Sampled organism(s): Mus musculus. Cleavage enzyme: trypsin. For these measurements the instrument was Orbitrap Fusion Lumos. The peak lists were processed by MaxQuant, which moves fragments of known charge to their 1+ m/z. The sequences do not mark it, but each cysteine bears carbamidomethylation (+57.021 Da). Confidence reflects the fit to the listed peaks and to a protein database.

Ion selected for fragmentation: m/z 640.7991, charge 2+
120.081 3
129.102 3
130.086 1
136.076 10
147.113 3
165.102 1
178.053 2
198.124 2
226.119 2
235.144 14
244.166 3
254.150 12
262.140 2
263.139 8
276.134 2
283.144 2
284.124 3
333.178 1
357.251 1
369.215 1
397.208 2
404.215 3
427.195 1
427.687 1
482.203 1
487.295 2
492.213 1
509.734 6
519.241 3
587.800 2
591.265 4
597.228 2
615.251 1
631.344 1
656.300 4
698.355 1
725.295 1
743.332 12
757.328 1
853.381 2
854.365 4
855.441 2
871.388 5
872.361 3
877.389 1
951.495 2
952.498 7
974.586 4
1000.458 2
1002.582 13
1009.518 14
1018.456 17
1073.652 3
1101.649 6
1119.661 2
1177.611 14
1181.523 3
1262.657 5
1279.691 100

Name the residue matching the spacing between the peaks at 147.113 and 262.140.
Gap 115.027: aspartate (D), residue mass 115.027.

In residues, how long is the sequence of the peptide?
Residues: 11.

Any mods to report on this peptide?
No, none.

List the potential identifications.
VYFQSHDAADK, 0.99

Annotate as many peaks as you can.
1018.456 = y9, 235.144 = a2, 743.332 = y7, 136.076 = imm Y, 263.139 = b2, 509.734 = y9²⁺, 871.388 = y8, 854.365 = y8-NH3, 591.265 = y10²⁺, 656.300 = y6, 147.113 = y1, 120.081 = imm F, 519.241 = y5, 1181.523 = y10, 404.215 = y4, 129.102 = y1-H2O, 262.140 = y2, 853.381 = y8-H2O, 130.086 = y1-NH3, 427.687 = y8-NH3²⁺, 427.195 = y8-H2O²⁺, 333.178 = y3, 877.389 = b7

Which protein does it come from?
Heterogeneous nuclear ribonucleoprotein A0 (Hnrnpa0, Q9CX86), residues 144 to 154.